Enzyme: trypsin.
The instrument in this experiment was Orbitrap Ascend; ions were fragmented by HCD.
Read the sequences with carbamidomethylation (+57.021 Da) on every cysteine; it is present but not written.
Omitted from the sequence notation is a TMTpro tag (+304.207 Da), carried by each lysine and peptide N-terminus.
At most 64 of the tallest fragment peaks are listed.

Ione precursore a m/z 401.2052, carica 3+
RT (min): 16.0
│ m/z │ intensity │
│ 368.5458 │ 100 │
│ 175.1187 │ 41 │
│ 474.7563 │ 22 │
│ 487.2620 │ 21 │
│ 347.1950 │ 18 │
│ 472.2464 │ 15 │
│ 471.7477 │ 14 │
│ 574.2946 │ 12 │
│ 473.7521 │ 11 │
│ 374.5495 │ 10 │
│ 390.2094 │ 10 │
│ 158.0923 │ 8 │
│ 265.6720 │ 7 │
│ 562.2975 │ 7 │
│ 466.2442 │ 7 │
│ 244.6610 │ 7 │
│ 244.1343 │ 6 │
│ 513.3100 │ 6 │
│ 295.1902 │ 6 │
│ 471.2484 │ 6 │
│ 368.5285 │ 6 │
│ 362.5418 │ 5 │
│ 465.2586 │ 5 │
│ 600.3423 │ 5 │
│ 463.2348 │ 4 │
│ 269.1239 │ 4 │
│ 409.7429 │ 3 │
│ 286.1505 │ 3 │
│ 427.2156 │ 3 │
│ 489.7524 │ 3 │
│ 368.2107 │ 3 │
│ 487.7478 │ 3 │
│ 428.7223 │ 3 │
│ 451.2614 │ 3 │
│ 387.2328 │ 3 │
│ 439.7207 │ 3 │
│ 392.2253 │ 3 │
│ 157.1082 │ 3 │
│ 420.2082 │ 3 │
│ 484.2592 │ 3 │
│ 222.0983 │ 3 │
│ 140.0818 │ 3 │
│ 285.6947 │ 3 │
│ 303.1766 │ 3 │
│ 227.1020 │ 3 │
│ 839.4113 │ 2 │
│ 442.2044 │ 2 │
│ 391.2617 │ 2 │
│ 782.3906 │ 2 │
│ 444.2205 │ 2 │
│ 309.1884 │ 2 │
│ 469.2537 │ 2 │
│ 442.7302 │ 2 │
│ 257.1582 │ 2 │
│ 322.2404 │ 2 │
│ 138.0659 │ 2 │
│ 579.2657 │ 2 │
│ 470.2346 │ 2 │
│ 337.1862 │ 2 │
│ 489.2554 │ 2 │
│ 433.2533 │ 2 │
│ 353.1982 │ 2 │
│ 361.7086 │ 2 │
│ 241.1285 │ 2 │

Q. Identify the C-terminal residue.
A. Arginine, i.e. R.

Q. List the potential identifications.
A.
  S[+79.9663]RSPSQR - 98%

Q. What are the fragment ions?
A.
368.5458,p-H3PO4^3+
175.1187,y1
487.2620,y4
574.2946,y5
390.2094,y3
158.0923,y1-NH3
265.6720,b2-H3PO4^2+
244.1343,y4^2+
465.2586,b6-H3PO4^2+
286.1505,y2-NH3
157.1082,y1-H2O
303.1766,y2
444.2205,a1
309.1884,b3-H3PO4^2+
469.2537,y4-H2O
470.2346,y4-NH3

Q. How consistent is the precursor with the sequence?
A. Compared with the calculated m/z (401.2052), the error amounts to +0.1 ppm.

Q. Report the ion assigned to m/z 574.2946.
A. At m/z 574.2946: y5, corresponding to the last 5 residues (SPSQR), charge 1+.